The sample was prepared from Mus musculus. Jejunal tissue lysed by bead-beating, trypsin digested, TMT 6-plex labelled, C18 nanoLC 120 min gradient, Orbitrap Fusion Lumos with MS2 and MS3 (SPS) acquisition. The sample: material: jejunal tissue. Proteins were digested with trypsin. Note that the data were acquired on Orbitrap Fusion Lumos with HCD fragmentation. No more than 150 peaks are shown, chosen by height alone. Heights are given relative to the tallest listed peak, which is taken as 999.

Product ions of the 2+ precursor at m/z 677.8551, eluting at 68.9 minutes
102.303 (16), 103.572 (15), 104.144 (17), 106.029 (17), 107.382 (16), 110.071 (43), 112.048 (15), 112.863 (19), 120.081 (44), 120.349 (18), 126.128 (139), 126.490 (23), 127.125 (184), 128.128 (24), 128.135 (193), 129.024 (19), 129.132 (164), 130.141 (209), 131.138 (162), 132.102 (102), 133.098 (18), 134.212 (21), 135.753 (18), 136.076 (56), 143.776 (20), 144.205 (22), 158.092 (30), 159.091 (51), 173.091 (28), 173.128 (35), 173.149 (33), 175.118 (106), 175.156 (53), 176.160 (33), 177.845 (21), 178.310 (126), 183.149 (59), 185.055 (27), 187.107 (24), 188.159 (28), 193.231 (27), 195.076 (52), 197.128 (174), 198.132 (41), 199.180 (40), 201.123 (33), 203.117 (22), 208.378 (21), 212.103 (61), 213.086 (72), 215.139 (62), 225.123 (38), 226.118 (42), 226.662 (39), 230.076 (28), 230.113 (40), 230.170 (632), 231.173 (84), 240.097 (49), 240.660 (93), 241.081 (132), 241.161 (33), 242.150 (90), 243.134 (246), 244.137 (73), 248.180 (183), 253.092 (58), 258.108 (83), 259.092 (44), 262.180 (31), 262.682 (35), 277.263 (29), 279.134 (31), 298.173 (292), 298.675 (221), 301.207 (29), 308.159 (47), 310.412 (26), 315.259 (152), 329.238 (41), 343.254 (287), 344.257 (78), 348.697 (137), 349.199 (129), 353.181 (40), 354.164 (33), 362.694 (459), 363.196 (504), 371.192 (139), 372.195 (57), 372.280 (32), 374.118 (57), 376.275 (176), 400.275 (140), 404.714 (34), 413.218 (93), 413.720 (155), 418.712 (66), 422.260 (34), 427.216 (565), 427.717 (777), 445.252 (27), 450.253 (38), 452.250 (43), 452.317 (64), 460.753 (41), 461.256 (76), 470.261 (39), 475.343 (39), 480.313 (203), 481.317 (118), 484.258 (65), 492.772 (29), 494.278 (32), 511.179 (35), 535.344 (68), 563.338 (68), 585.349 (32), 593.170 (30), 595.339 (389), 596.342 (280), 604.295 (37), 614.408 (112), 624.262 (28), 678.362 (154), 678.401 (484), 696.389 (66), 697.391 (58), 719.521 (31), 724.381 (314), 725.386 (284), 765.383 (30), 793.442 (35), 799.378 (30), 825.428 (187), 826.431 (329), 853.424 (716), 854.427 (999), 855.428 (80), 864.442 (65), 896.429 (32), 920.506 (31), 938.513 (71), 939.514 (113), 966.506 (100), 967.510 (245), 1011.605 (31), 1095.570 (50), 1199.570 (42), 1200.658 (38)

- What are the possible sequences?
  [+229.1629]-LHDEEIQEL [confident, 99%]

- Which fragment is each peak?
  132.102: y1; 343.254: b1; 480.313: b2; 595.339: b3; 724.381: b4; 362.694: b4²⁺; 853.424: b5; 427.216: b5²⁺; 966.506: b6; 243.134: y2-H2O; 371.192: y3-H2O; 315.259: a1; 452.317: a2; 696.389: a4; 825.428: a5; 938.513: a6; 374.118: int. DEE; 511.179: int. HDEE; 110.071: imm. H; 230.170: whole tag; 126.128: tag reporter; 127.125: tag reporter; 128.128: tag reporter; 128.135: tag reporter; 129.132: tag reporter; 130.141: tag reporter; 131.138: tag reporter; 231.173: whole tag+i; 244.137: y2-H2O+i; 344.257: b1+i; 372.195: y3-H2O+i; 481.317: b2+i; 596.342: b3+i; 697.391: a4+i; 725.386: b4+i

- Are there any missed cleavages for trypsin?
  None.